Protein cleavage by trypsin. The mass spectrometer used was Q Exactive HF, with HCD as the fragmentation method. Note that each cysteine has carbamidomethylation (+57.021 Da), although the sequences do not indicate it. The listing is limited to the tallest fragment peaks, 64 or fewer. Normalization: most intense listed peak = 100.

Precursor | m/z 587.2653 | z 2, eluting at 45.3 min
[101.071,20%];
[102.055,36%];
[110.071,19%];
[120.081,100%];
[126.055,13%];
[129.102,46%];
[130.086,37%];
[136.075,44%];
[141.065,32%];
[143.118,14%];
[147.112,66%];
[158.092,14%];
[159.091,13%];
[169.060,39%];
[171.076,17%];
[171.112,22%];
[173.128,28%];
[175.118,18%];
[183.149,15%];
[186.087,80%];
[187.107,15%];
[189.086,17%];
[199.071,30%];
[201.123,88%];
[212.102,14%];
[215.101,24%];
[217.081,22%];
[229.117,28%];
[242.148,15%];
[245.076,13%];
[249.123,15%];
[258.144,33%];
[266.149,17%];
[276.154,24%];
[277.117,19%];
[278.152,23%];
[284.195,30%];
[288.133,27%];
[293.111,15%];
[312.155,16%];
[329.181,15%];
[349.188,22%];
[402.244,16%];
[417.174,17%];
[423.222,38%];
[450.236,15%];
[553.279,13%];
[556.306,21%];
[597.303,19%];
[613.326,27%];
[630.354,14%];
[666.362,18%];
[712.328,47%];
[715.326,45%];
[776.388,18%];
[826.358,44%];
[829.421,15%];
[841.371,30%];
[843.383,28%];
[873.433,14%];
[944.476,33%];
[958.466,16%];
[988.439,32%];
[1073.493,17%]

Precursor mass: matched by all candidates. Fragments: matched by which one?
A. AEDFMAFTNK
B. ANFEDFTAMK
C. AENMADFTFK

Select B (ANFEDFTAMK).

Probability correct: 99%
Fragment ions: imm(F) (120.08), b2 (186.09), y1 (147.11), y6 (712.33), y1-18 (129.10), b2-17 (169.06), y1-17 (130.09), imm(E) (102.06), y8 (988.44), y7 (841.37), y2 (278.15), y3 (349.19), y5 (597.30), y4 (450.24), a2 (158.09)